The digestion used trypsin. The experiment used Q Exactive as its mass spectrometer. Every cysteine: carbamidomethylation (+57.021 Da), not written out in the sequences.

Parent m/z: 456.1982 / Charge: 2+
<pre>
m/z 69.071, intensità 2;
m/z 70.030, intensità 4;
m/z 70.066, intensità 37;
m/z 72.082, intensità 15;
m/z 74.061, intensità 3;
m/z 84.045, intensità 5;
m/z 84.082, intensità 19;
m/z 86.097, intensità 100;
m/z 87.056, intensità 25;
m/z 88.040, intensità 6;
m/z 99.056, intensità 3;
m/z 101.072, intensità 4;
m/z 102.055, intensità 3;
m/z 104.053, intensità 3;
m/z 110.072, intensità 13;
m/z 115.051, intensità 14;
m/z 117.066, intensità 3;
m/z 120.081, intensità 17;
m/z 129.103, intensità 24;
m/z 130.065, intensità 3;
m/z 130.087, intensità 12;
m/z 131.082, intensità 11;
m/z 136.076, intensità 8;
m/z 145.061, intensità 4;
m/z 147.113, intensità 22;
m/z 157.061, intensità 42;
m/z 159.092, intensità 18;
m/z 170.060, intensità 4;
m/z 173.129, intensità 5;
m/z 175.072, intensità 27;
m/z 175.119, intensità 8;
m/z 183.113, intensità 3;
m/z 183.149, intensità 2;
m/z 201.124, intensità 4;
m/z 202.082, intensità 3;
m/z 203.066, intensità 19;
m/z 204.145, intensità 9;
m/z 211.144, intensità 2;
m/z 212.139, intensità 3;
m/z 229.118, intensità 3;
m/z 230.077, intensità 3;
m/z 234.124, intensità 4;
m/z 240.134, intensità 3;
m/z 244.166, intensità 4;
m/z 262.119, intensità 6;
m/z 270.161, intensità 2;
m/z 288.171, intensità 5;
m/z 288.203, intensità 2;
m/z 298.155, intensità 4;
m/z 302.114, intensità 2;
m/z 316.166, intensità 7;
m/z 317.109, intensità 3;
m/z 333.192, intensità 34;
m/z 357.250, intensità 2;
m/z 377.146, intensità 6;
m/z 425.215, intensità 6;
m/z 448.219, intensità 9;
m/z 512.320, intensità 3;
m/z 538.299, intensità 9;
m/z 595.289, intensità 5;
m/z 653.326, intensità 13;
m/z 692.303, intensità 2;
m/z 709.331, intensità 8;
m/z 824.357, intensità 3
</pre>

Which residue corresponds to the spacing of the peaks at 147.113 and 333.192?
Between the peaks lies a gap of 186.079, matching tryptophan (W), for which the residue mass is 186.079.

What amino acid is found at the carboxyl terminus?
Lysine (K)

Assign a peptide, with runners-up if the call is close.
- SDNFDWK - confident

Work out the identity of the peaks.
147.113 = y1 | 333.192 = y2 | 448.219 = y3 | 595.289 = y4 | 709.331 = y5 | 824.357 = y6 | 203.066 = b2 | 317.109 = b3 | 129.103 = y1-18 | 130.087 = y1-17 | 316.166 = y2-17 | 692.303 = y5-17 | 175.072 = a2 | 377.146 = int(DNF) | 84.082 = immonium K-17 | 87.056 = immonium N | 88.040 = immonium D | 120.081 = immonium F | 159.092 = immonium W

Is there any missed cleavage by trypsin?
None present.

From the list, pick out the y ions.
y1, y2, y3, y4, y5 and y6.